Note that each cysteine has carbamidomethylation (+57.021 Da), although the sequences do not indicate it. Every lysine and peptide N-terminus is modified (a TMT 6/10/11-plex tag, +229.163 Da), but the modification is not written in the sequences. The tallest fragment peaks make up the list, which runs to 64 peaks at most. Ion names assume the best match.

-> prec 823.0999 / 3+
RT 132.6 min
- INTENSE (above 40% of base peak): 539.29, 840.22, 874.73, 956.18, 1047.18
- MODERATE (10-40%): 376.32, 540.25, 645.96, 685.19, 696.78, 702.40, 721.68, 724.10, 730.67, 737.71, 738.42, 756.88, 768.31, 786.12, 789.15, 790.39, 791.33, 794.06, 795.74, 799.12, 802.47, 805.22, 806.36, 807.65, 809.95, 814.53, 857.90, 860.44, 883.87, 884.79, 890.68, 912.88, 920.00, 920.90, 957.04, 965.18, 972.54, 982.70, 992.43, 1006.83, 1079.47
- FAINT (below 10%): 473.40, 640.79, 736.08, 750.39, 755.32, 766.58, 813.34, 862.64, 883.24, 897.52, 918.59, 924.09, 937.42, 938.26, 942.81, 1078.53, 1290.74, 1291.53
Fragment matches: {"y1 +K": 376.32, "y2 +Y": 539.29, "y3 +Y": 702.40, "y5 +AS": 860.44, "b5": 802.47, "b7 +FE": 1078.53, "b9 +LV": 1290.74, "b9++": 645.96, "b10++ +T": 696.78, "b13++ +SEA": 840.22, "b15++ +SY": 965.18, "b12-H2O++": 795.74, "b14-H2O++": 874.73, "b15-H2O++": 956.18, "y2 13C": 540.25}
Top candidate: LQEAMFELVTSEASYYK
Certainty: high
Other candidates: none in contention
Calculated monoisotopic mass: 2466.2758 Da
Bonds covered: 9 of 16
Organism: Mus musculus
Order taken from the database: L1-M5, F6-E7, L8-V9, S11-E12

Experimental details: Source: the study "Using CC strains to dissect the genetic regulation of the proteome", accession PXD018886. Organism of origin: Mus musculus. Experimental condition: material: liver; strain: Collaborative Cross inbred strains (mixed); mixed: 10 Collaborative Cross mice of both sexes plus pooled reference channel. The proteins were cleaved with trypsin. Acquired on Orbitrap Fusion Lumos with CID. MS2 resolution: low (0.5 m/z tolerance).